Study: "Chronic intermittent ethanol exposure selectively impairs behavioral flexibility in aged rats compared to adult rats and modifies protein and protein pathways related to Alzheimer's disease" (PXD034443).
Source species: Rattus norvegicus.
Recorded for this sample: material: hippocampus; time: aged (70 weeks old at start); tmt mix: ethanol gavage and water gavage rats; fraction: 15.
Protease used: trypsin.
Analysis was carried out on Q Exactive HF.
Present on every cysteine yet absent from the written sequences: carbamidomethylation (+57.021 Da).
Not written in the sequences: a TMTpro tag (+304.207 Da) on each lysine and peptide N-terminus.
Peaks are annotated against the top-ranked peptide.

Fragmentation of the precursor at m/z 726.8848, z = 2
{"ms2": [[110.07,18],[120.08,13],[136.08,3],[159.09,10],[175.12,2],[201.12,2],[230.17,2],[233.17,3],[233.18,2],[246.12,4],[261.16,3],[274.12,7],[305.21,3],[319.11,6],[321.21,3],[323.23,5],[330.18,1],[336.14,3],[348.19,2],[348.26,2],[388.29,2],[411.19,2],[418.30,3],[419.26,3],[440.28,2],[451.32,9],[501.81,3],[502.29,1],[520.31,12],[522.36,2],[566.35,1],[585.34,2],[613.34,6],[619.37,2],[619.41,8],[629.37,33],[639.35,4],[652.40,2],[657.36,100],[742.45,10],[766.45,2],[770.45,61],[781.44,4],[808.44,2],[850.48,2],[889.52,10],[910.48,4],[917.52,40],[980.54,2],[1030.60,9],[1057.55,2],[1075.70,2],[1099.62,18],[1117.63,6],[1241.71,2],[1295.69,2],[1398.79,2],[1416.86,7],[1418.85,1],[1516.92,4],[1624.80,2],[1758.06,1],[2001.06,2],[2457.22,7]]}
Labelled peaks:
y2 336.14
b1 419.26
b2 520.31
b3 657.36
b4 770.45
b5 917.52
b6 1030.60
b7 1117.63
b2-H2O 502.29
b3-H2O 639.35
b7-H2O 1099.62
a3 629.37
a4 742.45
a5 889.52
IS internal 201.12
IF-CO internal 233.17
SW-CO internal 246.12
IF internal 261.16
SW internal 274.12
FIS-H2O internal 330.18
FIS internal 348.19
imm(H) 110.07
imm(F) 120.08
imm(W) 159.09
intact tag 305.21
Peptide: NTHIFISWM
Probability: 99%
Modifications: only the fixed ones
Formula: C62[13C]7H102N14[15N]2O16S
Bonds covered: 7 of 8
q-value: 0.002
Termini: one end was not made by the enzyme